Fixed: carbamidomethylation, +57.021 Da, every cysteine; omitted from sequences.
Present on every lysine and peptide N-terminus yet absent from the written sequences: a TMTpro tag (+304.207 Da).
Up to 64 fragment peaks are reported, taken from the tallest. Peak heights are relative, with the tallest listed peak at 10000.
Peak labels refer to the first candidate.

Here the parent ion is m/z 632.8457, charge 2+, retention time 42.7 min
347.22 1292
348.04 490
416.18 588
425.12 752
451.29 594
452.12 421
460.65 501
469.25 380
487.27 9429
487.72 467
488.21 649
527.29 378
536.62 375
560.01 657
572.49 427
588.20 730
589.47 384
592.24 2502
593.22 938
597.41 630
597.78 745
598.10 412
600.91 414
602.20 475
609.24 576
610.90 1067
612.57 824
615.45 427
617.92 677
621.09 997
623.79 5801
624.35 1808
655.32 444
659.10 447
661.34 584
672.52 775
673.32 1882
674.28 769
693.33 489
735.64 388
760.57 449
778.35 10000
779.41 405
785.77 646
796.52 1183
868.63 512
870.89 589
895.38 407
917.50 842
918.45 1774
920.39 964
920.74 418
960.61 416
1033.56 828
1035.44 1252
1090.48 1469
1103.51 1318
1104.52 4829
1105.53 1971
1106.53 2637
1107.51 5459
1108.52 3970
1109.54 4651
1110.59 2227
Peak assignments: y4 = 416.18; y5-H2O = 469.25; y5 = 487.27; b3 = 592.24; b3 iso1 = 593.22; y6 = 602.20; parent-H2O++ = 623.79; y7-H2O = 655.32; y7 = 673.32; y7 iso1 = 674.28; b5 = 778.35; b5 iso1 = 779.41; b7 = 920.39; b8 = 1033.56; b9 = 1090.48
Call: GTEADAALGR (99%)
Mods: only the fixed ones
Theoretical neutral mass: 1263.6744 Da
Matched intensity: 40%
Bonds covered: 7 of 9
Protein: Uncharacterized protein (KY5_2599, A0A291Q801)
Location: 71-80
Taxon: Streptomyces formicae
Neutral mass: 1263.677 Da
Order taken from the database: G1-E3

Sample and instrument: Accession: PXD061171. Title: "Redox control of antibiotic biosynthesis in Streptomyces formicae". Sample source (organism): Streptomyces formicae. Recorded for this sample: material: whole-cell biomass; medium: SFM agar; time: 5 days growth. The digestion used trypsin. Fragmentation was carried out by CID, with Orbitrap Eclipse as the instrument. Fragment tolerance: 0.5 m/z.